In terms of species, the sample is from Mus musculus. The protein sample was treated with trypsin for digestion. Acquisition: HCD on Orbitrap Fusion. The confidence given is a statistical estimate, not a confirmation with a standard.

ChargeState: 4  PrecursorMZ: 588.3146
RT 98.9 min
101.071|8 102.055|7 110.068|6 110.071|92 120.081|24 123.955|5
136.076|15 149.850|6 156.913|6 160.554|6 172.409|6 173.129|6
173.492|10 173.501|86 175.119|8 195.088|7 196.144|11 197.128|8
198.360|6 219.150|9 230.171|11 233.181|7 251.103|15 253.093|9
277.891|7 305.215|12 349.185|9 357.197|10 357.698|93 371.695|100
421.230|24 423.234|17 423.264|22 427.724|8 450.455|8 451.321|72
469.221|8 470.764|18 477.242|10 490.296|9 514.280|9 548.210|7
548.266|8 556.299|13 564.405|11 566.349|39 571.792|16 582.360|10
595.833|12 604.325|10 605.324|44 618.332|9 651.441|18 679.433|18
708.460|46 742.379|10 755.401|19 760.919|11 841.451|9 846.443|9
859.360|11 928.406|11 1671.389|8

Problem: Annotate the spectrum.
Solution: 451.321 -> y1 +K(+304.21), 564.405 -> y2 +L, 651.441 -> y3 +S, 708.460 -> y4 +G, 423.264 -> y5²⁺ +H, 755.401 -> y11²⁺, 490.296 -> b2 +(+304.21)-GQ, 605.324 -> b3 +D, 742.379 -> b4 +H, 371.695 -> b4²⁺, 841.451 -> b5 +V, 421.230 -> b5²⁺, 470.764 -> b6²⁺ +V, 514.280 -> b7²⁺ +S, 571.792 -> b8²⁺ +D, 548.266 -> b12³⁺, 595.833 -> y8-H2O²⁺, 195.088 -> internal-HG, 253.093 -> internal-DH, 423.234 -> internal-HVVS, 101.071 -> immonium Q, 102.055 -> immonium E, 110.071 -> immonium H, 120.081 -> immonium F, 305.215 -> cleaved tag

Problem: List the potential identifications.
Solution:
- (+304.21)-GQDHVVSDFSEHGSLK(+304.21) | confident

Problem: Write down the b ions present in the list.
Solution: b2, b3, b4, b5, b6, b7, b8 and b12.

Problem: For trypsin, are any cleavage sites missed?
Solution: None present.